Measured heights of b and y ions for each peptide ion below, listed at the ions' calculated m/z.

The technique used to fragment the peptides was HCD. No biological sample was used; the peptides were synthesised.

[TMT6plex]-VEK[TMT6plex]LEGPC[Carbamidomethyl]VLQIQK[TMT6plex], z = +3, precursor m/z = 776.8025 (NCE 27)
329.239	70	b1
373.242	30	y4(2+)
376.276	340	y1
408.273	40	b3(2+)
429.784	30	y5(2+)
458.281	50	b2
464.815	130	b4(2+)
504.334	639	y2
529.337	699	b5(2+)
557.847	200	b6(2+)
606.374	40	b7(2+)
607.860	80	y8(2+)
617.418	509	y3
636.371	70	y9(2+)
686.389	470	b8(2+)
735.923	819	b9(2+)
745.477	619	y4
792.465	999	b10(2+)
856.495	799	b11(2+)
858.561	310	y5
913.036	370	b12(2+)
936.063	50	y12(2+)
957.629	40	y6
977.066	150	b13(2+)
1000.584	90	y13(2+)
1057.666	80	b5
1114.687	30	b6
1214.713	50	y8
1271.734	110	y9

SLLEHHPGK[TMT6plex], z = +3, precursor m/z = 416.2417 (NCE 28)
201.123	160	b2
265.679	230	y3(2+)
314.207	10	b3
334.208	160	y4(2+)
376.276	200	y1
402.738	120	y5(2+)
433.297	400	y2
467.259	90	y6(2+)
523.801	370	y7(2+)
530.350	999	y3
580.309	30	b5
667.409	70	y4
717.368	40	b6

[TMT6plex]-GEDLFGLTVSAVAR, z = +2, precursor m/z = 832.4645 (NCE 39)
175.119	440	y1
246.156	60	y2
287.192	100	b1
345.224	40	y3
416.234	160	b2
503.294	70	y5
531.261	999	b3
602.362	60	y6
644.345	280	b4
703.410	100	y7
791.414	240	b5
816.494	50	y8
848.435	390	b6
873.515	190	y9
961.519	220	b7
1020.584	180	y10
1062.567	110	b8
1133.668	440	y11
1161.635	40	b9
1248.695	130	y12
1319.704	20	b11
1377.737	30	y13
1418.773	20	b12

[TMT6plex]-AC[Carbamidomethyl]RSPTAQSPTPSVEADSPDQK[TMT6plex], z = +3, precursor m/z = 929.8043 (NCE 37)
301.207	50	b1
309.173	50	b3(2+)
352.689	30	b4(2+)
358.711	130	y4(2+)
376.276	360	y1
402.227	40	y5(2+)
451.739	60	b6(2+)
461.238	40	b2
487.258	40	b7(2+)
504.334	999	y2
551.287	420	b8(2+)
594.803	490	b9(2+)
617.339	90	b3
619.361	180	y3
643.330	130	b10(2+)
693.854	559	b11(2+)
701.357	110	y11(2+)
704.371	60	b4
716.414	829	y4
742.380	40	b12(2+)
785.896	370	b13(2+)
800.407	20	y13(2+)
803.446	869	y5
835.430	140	b14(2+)
899.951	250	b15(2+)
902.472	60	b6
918.473	370	y6
935.470	60	b16(2+)
973.509	100	b7
989.510	390	y7
992.983	280	b17(2+)
993.995	120	y17(2+)
1036.499	50	b18(2+)
1042.521	10	y18(2+)
1101.567	220	b8
1118.553	310	y8
1142.539	70	b20(2+)
1188.599	230	b9
1206.569	10	b21(2+)
1217.621	90	y9
1244.103	10	y21(2+)
1285.652	20	b10
1304.653	80	y10
1386.700	180	b11
1401.706	230	y11
1502.754	30	y12
1570.785	20	b13
1599.806	40	y13
1669.853	10	b14
1686.838	10	y14
1798.896	10	b15
1984.960	20	b17

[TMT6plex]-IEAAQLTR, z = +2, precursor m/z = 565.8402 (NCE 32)
175.119	899	y1
276.167	70	y2
343.254	420	b1
389.251	70	y3
472.297	410	b2
517.309	50	y4
543.334	330	b3
588.346	130	y5
614.371	519	b4
659.383	440	y6
742.430	999	b5
788.426	729	y7
855.514	490	b6
956.561	370	b7

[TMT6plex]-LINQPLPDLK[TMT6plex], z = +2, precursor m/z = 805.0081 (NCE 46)
343.254	999	b1
376.276	310	y1
456.338	370	b2
489.360	549	y2
570.381	390	b3
604.387	60	y3
698.440	210	b4
701.440	350	y4
795.493	20	b5
814.524	30	y5
908.577	10	b6
911.576	40	y6

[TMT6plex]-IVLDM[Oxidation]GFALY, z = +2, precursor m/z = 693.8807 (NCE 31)
182.081	80	y1
295.165	140	y2
343.254	30	b1
442.323	100	b2
555.407	120	b3
670.434	250	b4
817.469	140	b5
874.491	999	b6
1021.559	210	b7
1092.596	420	b8
1205.680	20	b9

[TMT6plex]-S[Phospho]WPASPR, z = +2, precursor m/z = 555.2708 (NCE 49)
175.119	809	y1
264.150	50	y5(2+)
272.172	639	y2
359.204	170	y3
397.169	260	b1
430.241	160	y4
527.294	999	y5
583.248	30	b2
713.373	210	y6

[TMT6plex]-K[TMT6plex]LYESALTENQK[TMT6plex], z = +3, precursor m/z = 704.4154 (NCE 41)
294.218	220	b1(2+)
350.760	230	b2(2+)
376.276	460	y1
432.291	270	b3(2+)
496.813	679	b4(2+)
504.334	220	y2
540.329	999	b5(2+)
575.847	589	b6(2+)
587.428	270	b1
618.377	380	y3
632.389	190	b7(2+)
682.913	60	b8(2+)
700.512	100	b2
747.420	210	y4
804.456	40	b10(2+)
848.468	250	y5
863.576	90	b3
961.552	80	y6
992.618	140	b4
1032.589	30	y7
1079.650	160	b5
1119.621	40	y8
1150.687	120	b6
1263.771	40	b7